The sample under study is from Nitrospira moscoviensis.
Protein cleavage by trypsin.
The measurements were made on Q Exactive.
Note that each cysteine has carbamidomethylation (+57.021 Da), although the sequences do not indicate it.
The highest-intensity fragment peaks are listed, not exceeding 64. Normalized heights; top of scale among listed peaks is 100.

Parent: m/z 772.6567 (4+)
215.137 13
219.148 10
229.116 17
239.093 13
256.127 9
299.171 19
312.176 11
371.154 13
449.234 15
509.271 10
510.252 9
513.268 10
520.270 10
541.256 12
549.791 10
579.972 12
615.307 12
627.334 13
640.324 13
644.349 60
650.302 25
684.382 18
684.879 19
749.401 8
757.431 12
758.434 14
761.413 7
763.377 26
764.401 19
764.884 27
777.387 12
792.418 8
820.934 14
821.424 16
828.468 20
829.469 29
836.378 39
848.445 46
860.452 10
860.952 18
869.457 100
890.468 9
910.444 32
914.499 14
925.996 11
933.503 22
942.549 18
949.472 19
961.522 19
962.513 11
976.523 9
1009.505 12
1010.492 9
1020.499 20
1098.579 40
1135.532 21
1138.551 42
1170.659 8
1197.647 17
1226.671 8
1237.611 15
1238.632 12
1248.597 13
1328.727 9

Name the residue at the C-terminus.
Residue: arginine (R).

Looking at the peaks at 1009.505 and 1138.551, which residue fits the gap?
Observed difference: 129.046. Matching residue: glutamate (E). Residue mass: 129.043.

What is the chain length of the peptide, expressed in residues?
28 residues in total.

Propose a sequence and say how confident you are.
KIMDFGAFVEVLPGTDGLVHISQLAHHR [secure, 99%]

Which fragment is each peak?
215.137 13 n/a
219.148 10 n/a
229.116 17 VE internal
239.093 13 n/a
256.127 9 PGT internal
299.171 19 n/a
312.176 11 y2
371.154 13 PGTD internal
449.234 15 y3
509.271 10 n/a
510.252 9 n/a
513.268 10 n/a
520.270 10 y4
541.256 12 PGTDGL internal
549.791 10 y9(2+)
579.972 12 y16(3+)
615.307 12 n/a
627.334 13 n/a
640.324 13 n/a
644.349 60 n/a
650.302 25 n/a
684.382 18 y12(2+)
684.879 19 y12(2+) iso1
749.401 8 n/a
757.431 12 n/a
758.434 14 n/a
761.413 7 y6
763.377 26 b7
764.401 19 n/a
764.884 27 n/a
777.387 12 n/a
792.418 8 y14(2+)
820.934 14 y15(2+)
821.424 16 n/a
828.468 20 n/a
829.469 29 n/a
836.378 39 n/a
848.445 46 y7
860.452 10 y16-H2O(2+)
860.952 18 y16-NH3(2+)
869.457 100 y16(2+)
890.468 9 n/a
910.444 32 b8
914.499 14 n/a
925.996 11 y17(2+)
933.503 22 n/a
942.549 18 n/a
949.472 19 y26(3+)
961.522 19 y8
962.513 11 n/a
976.523 9 n/a
1009.505 12 b9
1010.492 9 n/a
1020.499 20 n/a
1098.579 40 y9
1135.532 21 n/a
1138.551 42 b10
1170.659 8 n/a
1197.647 17 y10
1226.671 8 n/a
1237.611 15 b11
1238.632 12 n/a
1248.597 13 n/a
1328.727 9 n/a

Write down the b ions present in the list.
b7, b8, b9, b10 and b11.

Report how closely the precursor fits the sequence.
The calculated m/z is 772.6604, so the error is -4.8 ppm.

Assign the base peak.
For m/z 869.457, the assignment is y16(2+): the last 16 residues (PGTDGLVHISQLAHHR), charge 2+.

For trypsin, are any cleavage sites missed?
Missed cleavage count: 1; located after K1.